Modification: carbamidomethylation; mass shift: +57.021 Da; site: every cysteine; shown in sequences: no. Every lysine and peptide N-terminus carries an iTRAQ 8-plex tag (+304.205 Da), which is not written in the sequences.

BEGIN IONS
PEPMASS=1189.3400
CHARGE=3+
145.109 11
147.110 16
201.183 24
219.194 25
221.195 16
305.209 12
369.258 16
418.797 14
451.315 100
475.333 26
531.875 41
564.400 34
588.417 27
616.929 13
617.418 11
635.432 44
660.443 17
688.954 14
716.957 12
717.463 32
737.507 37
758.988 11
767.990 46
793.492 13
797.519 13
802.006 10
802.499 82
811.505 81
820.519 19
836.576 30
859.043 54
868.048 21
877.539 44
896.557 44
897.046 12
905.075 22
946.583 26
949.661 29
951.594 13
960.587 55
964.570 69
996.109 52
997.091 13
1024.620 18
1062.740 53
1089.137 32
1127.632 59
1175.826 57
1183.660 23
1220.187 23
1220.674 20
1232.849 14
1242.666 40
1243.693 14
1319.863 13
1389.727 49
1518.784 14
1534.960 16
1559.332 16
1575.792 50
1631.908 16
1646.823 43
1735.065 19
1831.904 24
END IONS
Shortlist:
* KVLLLGSGGTSIGQAGEFDYSGGQAIK - confident, 99%
Molecular formula: C138[13C]21H261N40[15N]3O48
Monoisotopic mass: 3564.9920 Da
Share of listed intensity explained: 83%
Bond coverage: 25 of 26
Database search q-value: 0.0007
Protein: Carbamoyl phosphate synthase arginine-specific large chain (PHATRDRAFT_24195, B7GEG8)
Taxon: Phaeodactylum tricornutum
Measured neutral mass: 3564.998 Da
Order not shown by the fragments: G23-Q24
Peak assignments:
- intact tag, 305.209
- b1++, 369.258
- b2++, 418.797
- y1, 451.315
- b3++, 475.333
- b4++, 531.875
- y2, 564.400
- b5++, 588.417
- b6++, 616.929
- y3, 635.432
- b7++, 660.443
- b8++, 688.954
- b9++, 717.463
- b1, 737.507
- b10-H2O++, 758.988
- b10++, 767.990
- b11-H2O++, 802.499
- b11++, 811.505
- y5, 820.519
- b2, 836.576
- b12-H2O++, 859.043
- b12++, 868.048
- y6, 877.539
- b13++, 896.557
- b3, 949.661
- b14++, 960.587
- y7, 964.570
- b15++, 996.109
- b16++, 1024.620
- b4, 1062.740
- b17++, 1089.137
- y8, 1127.632
- b5, 1175.826
- p-NH3+++, 1183.660
- b19++, 1220.187
- b6, 1232.849
- y9, 1242.666
- y10, 1389.727
- y11, 1518.784
- b10, 1534.960
- y12, 1575.792
- y13, 1646.823
- y15, 1831.904

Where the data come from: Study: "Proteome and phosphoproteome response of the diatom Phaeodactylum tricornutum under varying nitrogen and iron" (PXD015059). Sample: Phaeodactylum tricornutum. Sample details: material: cells. The protease used was trypsin. MS instrument: LTQ Orbitrap Velos.